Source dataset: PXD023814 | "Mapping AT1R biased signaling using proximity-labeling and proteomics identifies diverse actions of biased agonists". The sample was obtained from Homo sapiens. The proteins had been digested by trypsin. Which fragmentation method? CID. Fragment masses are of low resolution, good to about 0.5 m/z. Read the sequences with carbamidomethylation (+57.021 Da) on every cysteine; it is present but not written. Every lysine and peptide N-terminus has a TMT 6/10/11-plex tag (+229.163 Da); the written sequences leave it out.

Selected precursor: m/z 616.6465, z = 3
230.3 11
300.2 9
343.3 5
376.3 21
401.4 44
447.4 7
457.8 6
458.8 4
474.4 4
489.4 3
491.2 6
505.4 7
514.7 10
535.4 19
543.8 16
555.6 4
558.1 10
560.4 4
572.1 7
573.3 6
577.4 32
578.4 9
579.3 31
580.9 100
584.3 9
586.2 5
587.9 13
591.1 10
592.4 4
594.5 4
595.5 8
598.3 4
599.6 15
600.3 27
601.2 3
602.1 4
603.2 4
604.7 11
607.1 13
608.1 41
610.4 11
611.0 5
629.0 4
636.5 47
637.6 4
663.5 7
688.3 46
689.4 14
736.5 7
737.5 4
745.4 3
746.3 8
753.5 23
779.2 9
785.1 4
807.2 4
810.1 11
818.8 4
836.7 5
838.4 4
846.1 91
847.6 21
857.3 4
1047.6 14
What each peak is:
b1 343.3
y1 376.3
y6++ 401.4
b2 474.4
y4-NH3 560.4
y4 577.4
y4 iso1 578.4
y9++ 580.9
b9++ 636.5
b4 or y11++ 688.3
y12++ 753.5
b7 1047.6
Peptide: IMVDMLDSDGSGK with a sodium ion in place of a proton (+21.982 Da) (unlocalised)
Assignment confidence: 90%
Other candidates: none found
Source protein: Calpain-2 catalytic subunit (CAPN2, P17655); Location: 579-591; Protein's organism: Homo sapiens; Observed mass: 1846.918 Da